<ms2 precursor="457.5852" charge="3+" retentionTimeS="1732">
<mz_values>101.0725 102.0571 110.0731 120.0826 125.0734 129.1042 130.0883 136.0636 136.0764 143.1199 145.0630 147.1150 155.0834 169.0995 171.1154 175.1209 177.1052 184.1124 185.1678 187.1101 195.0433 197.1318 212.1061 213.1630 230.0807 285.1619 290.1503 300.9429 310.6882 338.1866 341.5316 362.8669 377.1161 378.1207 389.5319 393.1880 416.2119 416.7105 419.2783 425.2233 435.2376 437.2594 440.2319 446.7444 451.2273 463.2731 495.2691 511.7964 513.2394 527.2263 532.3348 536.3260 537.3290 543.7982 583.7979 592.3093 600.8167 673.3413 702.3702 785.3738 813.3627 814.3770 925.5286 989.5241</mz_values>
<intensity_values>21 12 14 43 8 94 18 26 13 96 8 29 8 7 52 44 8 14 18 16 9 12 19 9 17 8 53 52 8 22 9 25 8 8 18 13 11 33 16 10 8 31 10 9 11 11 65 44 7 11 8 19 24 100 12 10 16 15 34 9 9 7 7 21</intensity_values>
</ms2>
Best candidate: AVNPPNVM[+15.9949]GATKR, strong
Modified residues: oxidation on M8; Calculated monoisotopic mass: 1369.7136 Da; Error: +14.7 ppm; Intensity explained: 37%; Backbone bonds with an ion: 6 of 12; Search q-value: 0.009; Measured neutral mass: 1369.734 Da; Stretches of unproven order: A1-V2, N6-M8, G9-K12
Fragment annotation:
543.7982: y10^2
143.1199: a2
495.2691: y9^2
171.1154: b2
175.1209: y1
511.7964: y10-CH4SO^2
362.8669: y10^3
989.5241: y9
600.8167: y11^2
463.2731: y9-CH4SO^2
592.3093: y11-NH3^2
446.7444: y8^2
285.1619: b3
532.3348: y5
925.5286: y9-CH4SO

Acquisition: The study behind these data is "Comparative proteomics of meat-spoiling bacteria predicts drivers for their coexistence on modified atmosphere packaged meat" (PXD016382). Recorded for this sample: material: bacterial cells; medium: meat simulation medium; time: exponential growth phase. The digesting enzyme was trypsin. Recorded with HCD fragmentation (instrument: Q Exactive HF-X).